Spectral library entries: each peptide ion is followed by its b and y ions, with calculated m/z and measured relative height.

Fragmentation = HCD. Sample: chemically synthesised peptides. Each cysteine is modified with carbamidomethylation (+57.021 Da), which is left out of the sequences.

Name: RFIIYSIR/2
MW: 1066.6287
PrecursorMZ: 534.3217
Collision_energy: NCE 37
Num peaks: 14
175.119 100 y1
288.203 7 y2
304.177 5 b2
375.235 7 y3
390.724 2 b6^2+
417.261 12 b3
530.345 40 b4
538.298 20 y4
651.382 28 y5
693.408 28 b5
764.466 43 y6
780.440 48 b6
893.524 15 b7
911.535 53 y7

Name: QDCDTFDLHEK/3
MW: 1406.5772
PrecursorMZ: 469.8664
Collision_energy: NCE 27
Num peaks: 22
147.113 9 y1
207.111 5 y3^2+
244.093 9 b2
263.653 24 y4^2+
276.155 19 y2
321.166 19 y5^2+
394.701 39 y6^2+
404.123 1 b3
413.214 38 y3
445.224 37 y7^2+
502.738 37 y8^2+
519.150 7 b4
526.298 38 y4
582.753 32 y9^2+
620.198 10 b5
631.243 7 b10^2+
640.267 9 y10^2+
641.325 100 y5
788.394 45 y6
882.293 2 b7
889.441 13 y7
1004.468 9 y8

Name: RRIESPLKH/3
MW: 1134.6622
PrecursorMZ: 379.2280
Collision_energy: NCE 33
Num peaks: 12
156.077 100 y1
157.108 3 b2^2+
278.172 10 b4^2+
284.172 2 y2
321.688 8 b5^2+
370.214 7 b6^2+
426.756 8 b7^2+
490.804 31 b8^2+
494.309 1 y4
555.336 3 b4
739.421 2 b6
852.505 3 b7

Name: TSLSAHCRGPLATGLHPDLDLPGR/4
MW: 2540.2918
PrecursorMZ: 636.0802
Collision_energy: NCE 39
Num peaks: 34
175.119 17 y1
189.087 27 b2
232.140 2 y2
302.171 1 b3
329.193 36 y3
389.203 2 b4
441.738 22 y8^2+
442.277 97 y4
485.730 3 b9^2+
510.267 10 y9^2+
534.256 3 b10^2+
557.304 22 y5
590.798 6 b11^2+
595.320 2 y11^2+
597.299 4 b6
626.317 4 b12^2+
649.007 2 y18^3+
670.388 49 y6
676.841 2 b13^2+
681.362 3 y13^2+
694.694 4 y19^3+
705.351 11 b14^2+
718.373 3 y20^3+
747.383 9 y21^3+
761.893 3 b15^2+
785.078 2 y22^3+
785.415 37 y7
786.431 14 y15^2+
882.468 100 y8
1019.527 7 y9
1189.632 2 y11
1290.680 1 y12
1409.695 2 b14
1522.779 2 b15

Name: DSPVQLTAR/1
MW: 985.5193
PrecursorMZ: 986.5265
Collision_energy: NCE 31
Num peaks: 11
175.119 15 y1
246.156 2 y2
300.119 1 b3
347.204 2 y3
399.187 4 b4
460.288 3 y4
527.246 7 b5
640.330 7 b6
741.378 3 b7
784.468 5 y7
871.500 100 y8

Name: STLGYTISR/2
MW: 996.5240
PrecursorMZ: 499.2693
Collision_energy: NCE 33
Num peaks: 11
175.119 13 y1
189.087 18 b2
262.151 6 y2
320.177 1 y5^2+
359.193 2 b4
375.235 7 y3
405.229 1 y7^2+
476.283 27 y4
639.346 25 y5
696.367 100 y6
809.452 49 y7

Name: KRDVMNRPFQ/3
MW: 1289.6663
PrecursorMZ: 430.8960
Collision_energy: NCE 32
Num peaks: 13
147.076 100 y1
200.619 7 b3^2+
285.203 3 b2
294.145 11 y2
391.198 8 y3
400.230 32 b3
450.745 33 b7^2+
547.299 15 y4
572.806 49 b9^2+
630.339 5 b5
661.342 48 y5
744.382 11 b6
792.382 11 y6

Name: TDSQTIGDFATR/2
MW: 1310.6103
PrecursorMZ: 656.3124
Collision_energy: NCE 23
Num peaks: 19
175.119 3 y1
217.082 16 b2
276.167 5 y2
304.114 5 b3
347.204 6 y3
432.173 11 b4
494.272 10 y4
504.759 4 y9^2+
533.220 15 b5
548.275 12 y10^2+
609.299 8 y5
646.304 13 b6
666.321 100 y6
703.326 2 b7
779.405 40 y7
818.353 2 b8
880.452 49 y8
1008.511 6 y9
1095.543 10 y10

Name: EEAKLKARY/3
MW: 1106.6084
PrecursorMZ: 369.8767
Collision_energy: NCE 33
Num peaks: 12
182.081 3 y1
269.161 4 y4^2+
325.703 9 y5^2+
338.182 8 y2
389.750 19 y6^2+
409.219 100 y3
425.269 29 y7^2+
463.775 8 b8^2+
489.790 3 y8^2+
537.314 84 y4
650.398 83 y5
778.493 5 y6

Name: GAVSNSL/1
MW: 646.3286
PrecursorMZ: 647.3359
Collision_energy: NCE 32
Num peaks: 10
129.066 11 b2
132.102 5 y1
219.134 82 y2
228.134 99 b3
315.166 100 b4
333.177 34 y3
420.209 30 y4
429.209 13 b5
516.241 19 b6
519.277 7 y5

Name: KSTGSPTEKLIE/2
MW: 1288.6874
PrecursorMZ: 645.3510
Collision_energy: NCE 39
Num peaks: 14
148.060 71 y1
216.134 50 b2
261.145 100 y2
317.182 14 b3
461.235 57 b5
502.324 29 y4
515.282 57 b10^2+
571.824 7 b11^2+
631.366 7 y5
659.336 36 b7
788.378 100 b8
829.467 14 y7
916.473 57 b9
1029.557 14 b10

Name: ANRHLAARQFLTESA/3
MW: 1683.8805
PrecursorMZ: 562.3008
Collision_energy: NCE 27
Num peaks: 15
177.087 35 y2
296.669 2 b5^2+
306.130 2 y3
332.188 2 b6^2+
342.188 1 b3
407.177 2 y4
445.757 1 b8^2+
479.247 2 b4
509.786 2 b9^2+
583.320 8 b10^2+
639.863 36 b11^2+
690.386 30 b12^2+
754.908 100 b13^2+
798.424 15 b14^2+
807.429 1 y14^2+

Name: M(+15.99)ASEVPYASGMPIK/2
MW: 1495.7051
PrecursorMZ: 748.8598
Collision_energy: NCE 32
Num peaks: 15
147.113 11 y1
219.080 45 b2
306.112 7 b3
357.250 29 y3
435.154 17 b4
482.252 7 y9^2+
488.290 3 y4
534.223 3 b5
545.312 7 y5
632.344 10 y6
703.381 9 y7
963.497 100 y9
1062.565 15 y10
1191.608 3 y11
1278.640 13 y12